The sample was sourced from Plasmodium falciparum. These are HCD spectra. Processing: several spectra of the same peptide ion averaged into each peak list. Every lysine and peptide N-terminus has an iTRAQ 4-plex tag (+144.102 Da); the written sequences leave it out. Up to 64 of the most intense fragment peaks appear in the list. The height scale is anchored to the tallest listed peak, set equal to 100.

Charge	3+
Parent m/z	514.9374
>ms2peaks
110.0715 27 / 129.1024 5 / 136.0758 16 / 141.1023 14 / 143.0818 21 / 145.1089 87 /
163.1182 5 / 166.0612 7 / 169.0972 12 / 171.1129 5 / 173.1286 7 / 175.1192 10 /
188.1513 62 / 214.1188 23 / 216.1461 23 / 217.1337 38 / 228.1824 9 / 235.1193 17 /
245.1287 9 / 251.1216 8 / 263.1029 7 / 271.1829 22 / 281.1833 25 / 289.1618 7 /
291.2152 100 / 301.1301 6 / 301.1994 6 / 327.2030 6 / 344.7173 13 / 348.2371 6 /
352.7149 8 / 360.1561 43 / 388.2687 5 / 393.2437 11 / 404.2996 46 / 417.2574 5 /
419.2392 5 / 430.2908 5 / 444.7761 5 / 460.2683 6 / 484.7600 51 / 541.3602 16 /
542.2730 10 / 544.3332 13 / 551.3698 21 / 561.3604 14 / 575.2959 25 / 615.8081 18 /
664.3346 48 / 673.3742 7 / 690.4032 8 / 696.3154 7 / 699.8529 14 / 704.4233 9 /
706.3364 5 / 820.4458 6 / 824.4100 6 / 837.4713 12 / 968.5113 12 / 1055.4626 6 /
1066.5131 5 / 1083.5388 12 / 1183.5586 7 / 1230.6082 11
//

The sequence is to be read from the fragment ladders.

A precursor at m/z 514.9374 with charge 3+ means a neutral mass of 1541.790 Da.

y-ion series, C-terminus onward, starting at 19.018 (water plus a proton):
y1 291.2152: +272.1974 = K(+144.10)
y3 561.3604: +270.1452 = maybe N + R; order not shown
y4 690.4032: +129.0428 = E
y5 837.4713: +147.0681 = F
y6 968.5113: +131.0400 = M
y7 1083.5388: +115.0275 = D
y8 1230.6082: +147.0694 = F
Delta mass, final y ion to intact peptide (MH+): 312.19 = maybe A + P, after taking off the terminal +144.10; order not shown

b series, N-terminal residue first, counted from a proton (1.007):
b1 216.1461: +215.1388 = A with the terminal +144.10
b3 460.2683: +244.1222 = maybe F + P, or L/I + M; order not shown
b4 575.2959: +115.0276 = D
b5 706.3364: +131.0405 = M

Between the cleavages of b 216.1461 and y 1230.6082, by the precursor mass: 97.05 = P

These singly charged ions give only part of the sequence: APFDMFE[gap 270.1452]K.

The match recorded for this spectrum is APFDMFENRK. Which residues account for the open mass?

The gap of 270.1452 is NR, calculated 270.144.
Calculated mass 1541.790 Da; observed 1541.790 Da.

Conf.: confident, 99%
Fragment ions: 145.1089 [cleaved tag], 188.1513 [a1], 216.1461 [b1], 217.1337 [internal-PF-CO], 245.1287 [internal-PF], 263.1029 [internal-FD], 281.1833 [y3++], 291.2152 [y1], 360.1561 [internal-PFD], 419.2392 [y5++], 430.2908 [y2-NH3], 460.2683 [b3], 484.7600 [y6++], 542.2730 [y7++], 544.3332 [y3-NH3], 561.3604 [y3], 575.2959 [b4], 615.8081 [y8++], 664.3346 [y9++], 673.3742 [y4-NH3], 690.4032 [y4], 706.3364 [b5], 820.4458 [y5-NH3], 837.4713 [y5], 968.5113 [y6], 1066.5131 [y7-NH3], 1083.5388 [y7], 1230.6082 [y8]